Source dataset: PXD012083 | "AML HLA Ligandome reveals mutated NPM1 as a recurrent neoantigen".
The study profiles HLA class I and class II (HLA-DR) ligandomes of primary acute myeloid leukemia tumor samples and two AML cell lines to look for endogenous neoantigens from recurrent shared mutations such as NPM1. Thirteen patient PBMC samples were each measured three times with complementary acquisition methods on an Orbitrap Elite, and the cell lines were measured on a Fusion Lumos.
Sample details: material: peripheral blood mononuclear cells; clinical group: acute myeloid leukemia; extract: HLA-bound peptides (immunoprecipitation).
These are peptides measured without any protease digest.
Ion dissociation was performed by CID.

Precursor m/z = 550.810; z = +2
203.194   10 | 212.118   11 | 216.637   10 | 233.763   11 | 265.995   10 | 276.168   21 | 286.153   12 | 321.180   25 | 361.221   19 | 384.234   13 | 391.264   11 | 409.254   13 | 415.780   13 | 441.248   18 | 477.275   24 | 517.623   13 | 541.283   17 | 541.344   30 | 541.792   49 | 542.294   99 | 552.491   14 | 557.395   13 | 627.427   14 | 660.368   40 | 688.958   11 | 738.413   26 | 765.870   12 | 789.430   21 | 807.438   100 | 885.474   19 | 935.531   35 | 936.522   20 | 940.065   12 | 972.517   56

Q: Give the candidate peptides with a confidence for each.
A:
1. KSFPSIFKF: 99%

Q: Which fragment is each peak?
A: 807.438 = b7 | 542.294 = p-NH3++ | 972.517 = y8 | 660.368 = b6 | 935.531 = b8 | 738.413 = y6 | 276.168 = y2-H2O | 789.430 = b7-H2O | 885.474 = y7 | 441.248 = y3